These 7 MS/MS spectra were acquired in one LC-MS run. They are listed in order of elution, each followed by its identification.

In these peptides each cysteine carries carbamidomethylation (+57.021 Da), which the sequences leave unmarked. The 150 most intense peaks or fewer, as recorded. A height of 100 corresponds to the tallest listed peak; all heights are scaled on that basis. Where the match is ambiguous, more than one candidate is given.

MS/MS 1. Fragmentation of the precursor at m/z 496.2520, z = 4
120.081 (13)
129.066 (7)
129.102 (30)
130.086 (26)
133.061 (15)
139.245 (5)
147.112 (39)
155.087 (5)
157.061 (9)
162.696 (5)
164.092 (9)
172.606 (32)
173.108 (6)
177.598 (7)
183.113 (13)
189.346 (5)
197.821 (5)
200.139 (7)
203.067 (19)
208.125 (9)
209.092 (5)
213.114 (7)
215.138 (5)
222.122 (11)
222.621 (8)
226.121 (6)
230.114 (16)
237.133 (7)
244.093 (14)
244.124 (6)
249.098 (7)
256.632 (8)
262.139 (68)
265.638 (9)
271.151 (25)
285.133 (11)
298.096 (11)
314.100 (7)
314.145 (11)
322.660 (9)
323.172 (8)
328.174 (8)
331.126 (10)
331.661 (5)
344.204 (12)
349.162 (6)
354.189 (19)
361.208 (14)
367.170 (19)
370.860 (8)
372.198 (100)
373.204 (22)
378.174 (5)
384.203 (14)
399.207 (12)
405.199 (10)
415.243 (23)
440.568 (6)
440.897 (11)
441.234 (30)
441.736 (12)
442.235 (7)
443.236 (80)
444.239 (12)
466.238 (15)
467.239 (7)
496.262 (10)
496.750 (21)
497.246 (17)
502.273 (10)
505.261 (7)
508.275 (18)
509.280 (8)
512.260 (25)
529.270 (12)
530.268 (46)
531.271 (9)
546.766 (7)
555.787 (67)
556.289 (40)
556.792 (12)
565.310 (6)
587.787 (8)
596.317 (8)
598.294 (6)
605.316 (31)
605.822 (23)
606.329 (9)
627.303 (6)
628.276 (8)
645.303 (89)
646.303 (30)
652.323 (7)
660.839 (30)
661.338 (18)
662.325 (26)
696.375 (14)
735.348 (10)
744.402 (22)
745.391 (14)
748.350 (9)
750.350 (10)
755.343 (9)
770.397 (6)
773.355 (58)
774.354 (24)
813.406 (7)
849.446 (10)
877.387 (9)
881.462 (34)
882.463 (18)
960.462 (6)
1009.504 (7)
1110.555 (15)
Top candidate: RNTASDQVTQHVHFVDK
Probability correct: 0.99
Peak annotations:
| m/z | ion |
|---|---|
| 120.081 | imm. F |
| 129.102 | y1-H2O |
| 130.086 | y1-NH3 |
| 147.112 | y1 |
| 177.598 | b3-H2O++ |
| 203.067 | internal SD |
| 213.114 | b4-H2O++ |
| 222.122 | b4++ |
| 230.114 | internal TQ |
| 237.133 | internal HV |
| 244.093 | internal DQ |
| 244.124 | y2-H2O |
| 256.632 | b5-H2O++ |
| 262.139 | y2 |
| 265.638 | b5++ |
| 271.151 | b2 |
| 285.133 | internal HF |
| 314.145 | b6-H2O++ |
| 323.172 | y5++ |
| 331.126 | internal SDQ |
| 344.204 | a3 |
| 349.162 | internal TQH-H2O |
| 354.189 | b3-H2O |
| 361.208 | y3 |
| 367.170 | internal TQH |
| 370.860 | y9+++ |
| 372.198 | b3 |
| 373.204 | b3 iso1 |
| 378.174 | b7-H2O++ |
| 384.203 | internal VHF |
| 415.243 | a4 |
| 441.234 | y7++ |
| 441.736 | y7++ iso1 |
| 442.235 | y7++ iso2 |
| 443.236 | b4 |
| 444.239 | b4 iso1 |
| 466.238 | internal VTQH |
| 467.239 | internal VTQH iso1 |
| 502.273 | a5 |
| 505.261 | y8++ |
| 508.275 | y4 |
| 509.280 | y4 iso1 |
| 512.260 | b5-H2O |
| 530.268 | b5 |
| 531.271 | b5 iso1 |
| 555.787 | y9++ |
| 556.289 | y9++ iso1 |
| 556.792 | y9++ iso2 |
| 596.317 | y10-H2O++ |
| 605.316 | y10++ |
| 605.822 | y10++ iso1 |
| 606.329 | y10++ iso2 |
| 628.276 | b6-NH3 |
| 660.839 | y11-NH3++ |
| 661.338 | y11-NH3++ iso1 |
| 744.402 | y6 |
| 755.343 | b7-H2O |
| 773.355 | b7 |
| 774.354 | b7 iso1 |
| 881.462 | y7 |
| 882.463 | y7 iso1 |
| 1110.555 | y9 |

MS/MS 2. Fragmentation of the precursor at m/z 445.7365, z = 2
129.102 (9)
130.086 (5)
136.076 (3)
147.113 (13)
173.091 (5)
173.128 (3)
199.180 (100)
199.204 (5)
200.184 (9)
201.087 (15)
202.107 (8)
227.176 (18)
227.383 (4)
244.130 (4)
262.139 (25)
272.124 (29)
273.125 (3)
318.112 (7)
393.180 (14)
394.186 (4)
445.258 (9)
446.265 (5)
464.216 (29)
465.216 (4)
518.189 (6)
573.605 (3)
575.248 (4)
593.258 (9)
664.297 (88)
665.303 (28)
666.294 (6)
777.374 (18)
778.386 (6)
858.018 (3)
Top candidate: LIAEAMDK
Probability correct: 0.99
Peak annotations:
| m/z | ion |
|---|---|
| 129.102 | y1-H2O |
| 130.086 | y1-NH3 |
| 147.113 | y1 |
| 173.091 | internal AE-CO |
| 199.180 | a2 |
| 200.184 | a2 iso1 |
| 201.087 | internal AE |
| 227.176 | b2 |
| 244.130 | y2-H2O |
| 262.139 | y2 |
| 272.124 | internal AEA |
| 273.125 | internal AEA iso1 |
| 318.112 | internal AMD |
| 393.180 | y3 |
| 394.186 | y3 iso1 |
| 464.216 | y4 |
| 465.216 | y4 iso1 |
| 575.248 | y5-H2O |
| 593.258 | y5 |
| 664.297 | y6 |
| 665.303 | y6 iso1 |
| 777.374 | y7 |

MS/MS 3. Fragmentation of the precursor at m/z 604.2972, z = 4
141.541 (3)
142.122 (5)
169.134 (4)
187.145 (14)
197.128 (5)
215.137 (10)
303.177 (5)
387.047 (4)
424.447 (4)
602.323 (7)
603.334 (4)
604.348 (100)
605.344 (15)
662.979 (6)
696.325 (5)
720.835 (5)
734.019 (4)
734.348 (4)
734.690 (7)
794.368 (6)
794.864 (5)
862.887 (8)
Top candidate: LTLTNFHFTHYENGHAVEQR
Probability correct: 0.90
Peak annotations:
| m/z | ion |
|---|---|
| 187.145 | a2 |
| 197.128 | b2-H2O |
| 215.137 | b2 |
| 303.177 | y2 |
| 602.323 | y5 |
| 696.325 | y17+++ |
| 720.835 | y12++ |
| 734.019 | y18+++ |
| 734.348 | y18+++ iso1 |
| 794.368 | y13++ |
| 794.864 | y13++ iso1 |
| 862.887 | y14++ |

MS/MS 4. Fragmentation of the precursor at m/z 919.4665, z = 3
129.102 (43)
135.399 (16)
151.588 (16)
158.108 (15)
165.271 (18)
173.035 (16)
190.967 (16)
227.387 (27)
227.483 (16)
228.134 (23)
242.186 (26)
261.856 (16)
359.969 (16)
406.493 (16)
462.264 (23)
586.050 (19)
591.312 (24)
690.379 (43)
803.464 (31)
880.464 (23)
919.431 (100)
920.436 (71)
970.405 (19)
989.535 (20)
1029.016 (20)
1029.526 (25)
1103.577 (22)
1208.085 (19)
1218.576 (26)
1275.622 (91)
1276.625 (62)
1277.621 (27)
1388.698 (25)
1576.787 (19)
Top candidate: KLPEDTPVTAQTSIGDNGEIVESTVR
Probability correct: 0.90
Peak annotations:
| m/z | ion |
|---|---|
| 242.186 | b2 |
| 462.264 | y4 |
| 591.312 | y5 |
| 690.379 | y6 |
| 803.464 | y7 |
| 880.464 | b8 |
| 989.535 | y9 |
| 1103.577 | y10 |
| 1218.576 | y11 |
| 1275.622 | y12 |
| 1276.625 | y12 iso1 |
| 1277.621 | y12 iso2 |
| 1388.698 | y13 |
| 1576.787 | y15 |

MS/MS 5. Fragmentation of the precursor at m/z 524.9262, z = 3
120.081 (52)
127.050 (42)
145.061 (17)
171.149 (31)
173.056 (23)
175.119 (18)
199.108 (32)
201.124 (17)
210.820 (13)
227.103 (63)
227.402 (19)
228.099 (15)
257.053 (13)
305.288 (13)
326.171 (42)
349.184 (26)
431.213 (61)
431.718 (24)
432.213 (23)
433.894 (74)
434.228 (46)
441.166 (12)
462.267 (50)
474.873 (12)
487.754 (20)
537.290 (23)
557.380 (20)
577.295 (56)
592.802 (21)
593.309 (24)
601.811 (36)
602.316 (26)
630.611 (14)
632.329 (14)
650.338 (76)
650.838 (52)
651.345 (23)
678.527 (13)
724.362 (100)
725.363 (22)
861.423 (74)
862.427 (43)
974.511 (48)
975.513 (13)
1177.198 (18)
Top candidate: GDTPEVLHFDISSR
Probability correct: 0.99
Peak annotations:
| m/z | ion |
|---|---|
| 120.081 | imm. F |
| 145.061 | a2 |
| 173.056 | b2 |
| 175.119 | y1 |
| 199.108 | internal TP |
| 201.124 | internal IS |
| 227.103 | internal PE |
| 326.171 | internal PEV |
| 349.184 | y3 |
| 431.213 | y7++ |
| 431.718 | y7++ iso1 |
| 433.894 | y11+++ |
| 434.228 | y11+++ iso1 |
| 462.267 | y4 |
| 487.754 | y8++ |
| 537.290 | y9++ |
| 577.295 | y5 |
| 592.802 | y10-H2O++ |
| 593.309 | y10-H2O++ iso1 |
| 601.811 | y10++ |
| 602.316 | y10++ iso1 |
| 650.338 | y11++ |
| 650.838 | y11++ iso1 |
| 651.345 | y11++ iso2 |
| 724.362 | y6 |
| 725.363 | y6 iso1 |
| 861.423 | y7 |
| 862.427 | y7 iso1 |
| 974.511 | y8 |
| 975.513 | y8 iso1 |

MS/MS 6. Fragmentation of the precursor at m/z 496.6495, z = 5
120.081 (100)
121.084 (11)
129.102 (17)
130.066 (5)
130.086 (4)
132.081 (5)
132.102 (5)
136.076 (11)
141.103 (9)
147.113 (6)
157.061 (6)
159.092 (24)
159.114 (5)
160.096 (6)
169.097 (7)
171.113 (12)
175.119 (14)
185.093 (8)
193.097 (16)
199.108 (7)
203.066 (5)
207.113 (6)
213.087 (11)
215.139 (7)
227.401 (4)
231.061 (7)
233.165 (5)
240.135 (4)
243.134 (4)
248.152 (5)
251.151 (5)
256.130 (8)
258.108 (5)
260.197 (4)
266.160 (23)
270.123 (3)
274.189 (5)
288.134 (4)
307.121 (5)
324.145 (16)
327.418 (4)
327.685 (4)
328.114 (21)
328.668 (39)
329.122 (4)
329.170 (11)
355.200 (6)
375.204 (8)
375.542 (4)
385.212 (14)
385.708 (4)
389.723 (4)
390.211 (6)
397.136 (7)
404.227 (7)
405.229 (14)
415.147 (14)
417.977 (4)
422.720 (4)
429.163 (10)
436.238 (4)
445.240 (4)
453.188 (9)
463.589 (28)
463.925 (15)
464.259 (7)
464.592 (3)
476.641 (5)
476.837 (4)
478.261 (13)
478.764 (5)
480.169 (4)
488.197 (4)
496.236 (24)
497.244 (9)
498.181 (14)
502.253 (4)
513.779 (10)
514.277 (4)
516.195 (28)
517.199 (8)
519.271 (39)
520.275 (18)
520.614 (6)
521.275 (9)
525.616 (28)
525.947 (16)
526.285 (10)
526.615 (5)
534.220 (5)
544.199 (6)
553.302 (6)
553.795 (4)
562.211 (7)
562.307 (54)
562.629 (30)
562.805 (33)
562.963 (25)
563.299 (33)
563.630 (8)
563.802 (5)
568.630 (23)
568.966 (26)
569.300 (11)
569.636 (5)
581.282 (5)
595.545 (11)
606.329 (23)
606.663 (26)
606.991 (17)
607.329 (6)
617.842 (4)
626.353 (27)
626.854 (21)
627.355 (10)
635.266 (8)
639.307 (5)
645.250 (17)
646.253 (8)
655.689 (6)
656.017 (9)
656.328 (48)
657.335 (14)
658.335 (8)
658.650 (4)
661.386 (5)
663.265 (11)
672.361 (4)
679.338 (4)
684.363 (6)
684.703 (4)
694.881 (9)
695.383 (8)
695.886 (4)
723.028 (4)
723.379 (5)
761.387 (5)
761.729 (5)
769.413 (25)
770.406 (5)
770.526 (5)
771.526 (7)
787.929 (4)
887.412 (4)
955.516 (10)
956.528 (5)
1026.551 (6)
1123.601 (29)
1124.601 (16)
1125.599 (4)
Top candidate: TPDDSFLEWHKPASVLHNMVR
Probability correct: 0.99
Peak annotations:
| m/z | ion |
|---|---|
| 120.081 | imm. F |
| 121.084 | imm. F iso1 |
| 141.103 | internal PA-CO |
| 159.092 | imm. W |
| 160.096 | imm. W iso1 |
| 169.097 | internal PA |
| 171.113 | a2 |
| 175.119 | y1 |
| 185.093 | internal PD-CO |
| 199.108 | b2 |
| 203.066 | internal DS |
| 213.087 | internal PD |
| 215.139 | internal LE-CO |
| 231.061 | internal DD |
| 243.134 | internal LE |
| 251.151 | internal LH |
| 256.130 | internal PAS |
| 266.160 | internal HK |
| 274.189 | y2 |
| 324.145 | internal WH |
| 328.114 | internal PDD |
| 328.668 | y5++ |
| 329.170 | y5++ iso1 |
| 355.200 | internal PASV |
| 375.204 | y10+++ |
| 375.542 | y10+++ iso1 |
| 385.212 | y6++ |
| 405.229 | y3 |
| 415.147 | internal PDDS |
| 429.163 | b4 |
| 453.188 | internal EWH |
| 463.589 | y12+++ |
| 463.925 | y12+++ iso1 |
| 464.259 | internal VLHN |
| 478.261 | y8++ |
| 478.764 | y8++ iso1 |
| 488.197 | a5 |
| 496.236 | internal LHNM |
| 497.244 | internal LHNM iso1 |
| 513.779 | y9++ |
| 514.277 | y9++ iso1 |
| 516.195 | b5 |
| 517.199 | b5 iso1 |
| 519.271 | y4 |
| 520.275 | y4 iso1 |
| 521.275 | y4 iso2 |
| 525.616 | y13+++ |
| 525.947 | y13+++ iso1 |
| 526.285 | y13+++ iso2 |
| 526.615 | y13+++ iso3 |
| 553.302 | y10-H2O++ |
| 553.795 | y10-NH3++ |
| 562.211 | internal PDDSF |
| 562.307 | y10++ |
| 562.805 | y10++ iso1 |
| 568.630 | y14+++ |
| 568.966 | y14+++ iso1 |
| 569.300 | y14+++ iso2 |
| 569.636 | y14+++ iso3 |
| 581.282 | internal EWHK |
| 606.329 | y15+++ |
| 606.663 | y15+++ iso1 |
| 617.842 | y11-NH3++ |
| 626.353 | y11++ |
| 626.854 | y11++ iso1 |
| 627.355 | y11++ iso2 |
| 635.266 | a6 |
| 639.307 | y5-NH3 |
| 645.250 | b6-H2O |
| 646.253 | b6-H2O iso1 |
| 656.328 | y5 |
| 657.335 | y5 iso1 |
| 658.335 | y5 iso2 |
| 663.265 | b6 |
| 684.363 | y17+++ |
| 684.703 | y17+++ iso1 |
| 694.881 | y12++ |
| 695.383 | y12++ iso1 |
| 695.886 | y12++ iso2 |
| 769.413 | y6 |
| 787.929 | y13++ |
| 955.516 | y8 |
| 1026.551 | y9 |
| 1123.601 | y10 |
| 1124.601 | y10 iso1 |
| 1125.599 | y10 iso2 |

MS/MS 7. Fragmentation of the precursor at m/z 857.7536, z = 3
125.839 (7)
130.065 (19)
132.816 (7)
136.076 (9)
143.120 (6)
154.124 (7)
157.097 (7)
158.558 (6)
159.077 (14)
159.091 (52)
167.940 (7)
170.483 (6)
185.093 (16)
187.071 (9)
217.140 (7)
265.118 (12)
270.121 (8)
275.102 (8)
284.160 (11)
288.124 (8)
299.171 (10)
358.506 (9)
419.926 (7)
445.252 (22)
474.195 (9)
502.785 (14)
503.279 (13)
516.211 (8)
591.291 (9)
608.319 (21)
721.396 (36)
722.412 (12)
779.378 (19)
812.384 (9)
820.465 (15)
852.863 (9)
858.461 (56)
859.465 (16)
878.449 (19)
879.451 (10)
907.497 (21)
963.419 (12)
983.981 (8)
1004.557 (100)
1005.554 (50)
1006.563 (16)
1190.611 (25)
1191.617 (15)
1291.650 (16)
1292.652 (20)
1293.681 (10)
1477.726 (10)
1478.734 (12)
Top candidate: EYASTIMNAIWTGEPSVIYGNVR
Probability correct: 0.90
Peak annotations:
| m/z | ion |
|---|---|
| 136.076 | imm. Y |
| 157.097 | internal PS-CO |
| 159.077 | internal AS |
| 159.091 | imm. W |
| 185.093 | internal PS |
| 187.071 | internal GE |
| 265.118 | a2 |
| 275.102 | b2-H2O |
| 284.160 | internal PSV |
| 299.171 | internal NAI |
| 445.252 | y4 |
| 474.195 | internal WTGE |
| 502.785 | y9++ |
| 591.291 | y5-NH3 |
| 608.319 | y5 |
| 721.396 | y6 |
| 820.465 | y7 |
| 907.497 | y8 |
| 963.419 | b9-H2O |
| 1004.557 | y9 |
| 1005.554 | y9 iso1 |
| 1006.563 | y9 iso2 |
| 1190.611 | y11 |
| 1191.617 | y11 iso1 |
| 1291.650 | y12 |
| 1292.652 | y12 iso1 |
| 1477.726 | y13 |
| 1478.734 | y13 iso1 |

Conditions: Species listed for the study: Escherichia coli and Saccharomyces cerevisiae. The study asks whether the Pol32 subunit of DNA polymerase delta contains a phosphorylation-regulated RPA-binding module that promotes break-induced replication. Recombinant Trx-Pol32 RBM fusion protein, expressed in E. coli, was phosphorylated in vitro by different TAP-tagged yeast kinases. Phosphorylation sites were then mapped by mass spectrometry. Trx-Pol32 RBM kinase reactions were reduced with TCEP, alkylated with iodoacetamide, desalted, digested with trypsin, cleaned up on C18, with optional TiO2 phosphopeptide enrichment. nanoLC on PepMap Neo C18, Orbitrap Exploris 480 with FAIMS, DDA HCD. Sample conditions: material: recombinant Trx-Pol32 RBM (aa 248-264) fusion protein expressed in E. coli; treatment: in vitro kinase reaction with TAP-tagged Rim11. Cleaved with trypsin. The spectra come from Orbitrap Exploris 480, and fragmentation was by HCD.